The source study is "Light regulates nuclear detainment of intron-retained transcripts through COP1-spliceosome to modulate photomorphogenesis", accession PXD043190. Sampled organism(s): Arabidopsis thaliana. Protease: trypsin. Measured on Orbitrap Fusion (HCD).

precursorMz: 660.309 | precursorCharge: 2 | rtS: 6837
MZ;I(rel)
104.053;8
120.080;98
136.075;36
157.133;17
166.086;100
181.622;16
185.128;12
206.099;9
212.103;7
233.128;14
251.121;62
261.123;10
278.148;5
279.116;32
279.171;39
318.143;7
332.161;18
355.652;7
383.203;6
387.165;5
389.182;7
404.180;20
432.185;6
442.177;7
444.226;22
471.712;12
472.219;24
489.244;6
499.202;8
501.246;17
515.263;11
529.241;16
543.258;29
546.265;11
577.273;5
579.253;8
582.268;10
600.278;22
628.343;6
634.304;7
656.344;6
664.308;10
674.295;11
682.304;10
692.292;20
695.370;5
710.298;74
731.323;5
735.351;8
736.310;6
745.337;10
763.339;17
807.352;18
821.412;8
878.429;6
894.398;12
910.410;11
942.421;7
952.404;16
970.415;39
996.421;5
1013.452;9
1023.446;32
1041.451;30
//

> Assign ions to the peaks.
y1 at 166.086; y2 at 279.171; y8 at 821.412; b2 at 279.116; b3 at 442.177; b4 at 499.202; b7 at 710.298; b8 at 807.352; b9 at 970.415; b10 at 1041.451; b7-H2O at 692.292; b9-H2O at 952.404; b10-H2O at 1023.446; a2 at 251.121; a7 at 682.304; a9 at 942.421; a10 at 1013.452; int. AL-CO at 157.133; int. AL at 185.128; int. GPG at 212.103; int. PY-CO at 233.128; int. PY at 261.123; int. YGP at 318.143; int. PYA at 332.161; int. GPYA at 389.182; int. PGGPY at 472.219; int. PGGPYA at 543.258; imm. M at 104.053; imm. F at 120.080; imm. Y at 136.075

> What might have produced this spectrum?
MFYGPGGPYALF (0.99)

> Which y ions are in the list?
y1, y2 and y8.

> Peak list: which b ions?
b2, b3, b4, b7, b8, b9 and b10.

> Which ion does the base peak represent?
m/z 166.086, ion y1, the last residue (F), charge 1+.

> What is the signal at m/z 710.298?
Ion b7 is the peak at m/z 710.298: the first 7 residues (MFYGPGG), charge 1+.